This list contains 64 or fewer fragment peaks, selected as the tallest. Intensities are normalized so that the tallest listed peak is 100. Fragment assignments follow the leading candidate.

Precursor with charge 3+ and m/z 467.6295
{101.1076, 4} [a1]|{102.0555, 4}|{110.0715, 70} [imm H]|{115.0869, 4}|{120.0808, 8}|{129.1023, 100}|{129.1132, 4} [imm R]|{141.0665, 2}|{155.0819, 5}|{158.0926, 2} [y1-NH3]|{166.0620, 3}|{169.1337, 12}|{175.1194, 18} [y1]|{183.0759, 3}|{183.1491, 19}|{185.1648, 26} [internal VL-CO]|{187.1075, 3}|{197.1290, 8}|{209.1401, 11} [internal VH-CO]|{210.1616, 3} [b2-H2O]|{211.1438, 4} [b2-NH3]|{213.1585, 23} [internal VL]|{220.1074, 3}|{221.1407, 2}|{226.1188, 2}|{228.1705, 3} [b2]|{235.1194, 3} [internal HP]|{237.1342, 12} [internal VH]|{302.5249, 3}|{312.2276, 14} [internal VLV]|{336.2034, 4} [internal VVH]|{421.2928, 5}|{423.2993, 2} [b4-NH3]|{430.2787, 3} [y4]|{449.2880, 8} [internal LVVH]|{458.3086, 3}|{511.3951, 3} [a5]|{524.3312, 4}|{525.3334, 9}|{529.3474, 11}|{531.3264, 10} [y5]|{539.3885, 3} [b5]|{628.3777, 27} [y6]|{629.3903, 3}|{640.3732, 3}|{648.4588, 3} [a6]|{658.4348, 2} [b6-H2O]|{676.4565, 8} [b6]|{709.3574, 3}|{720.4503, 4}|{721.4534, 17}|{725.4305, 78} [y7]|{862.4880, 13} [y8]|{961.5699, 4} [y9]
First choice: KVLVVHPPTLAAR
Est. probability: 99%
Modifications: none
Chemical formula: C65H113N19O15
Error: +0.2 ppm
Intensity explained: 60%

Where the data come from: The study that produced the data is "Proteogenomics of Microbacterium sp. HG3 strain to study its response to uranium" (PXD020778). Organism(s): Microbacterium sp. Experimental condition: strain: HG3. Protein digestion was performed with trypsin. Mass spectrometer: Q Exactive HF.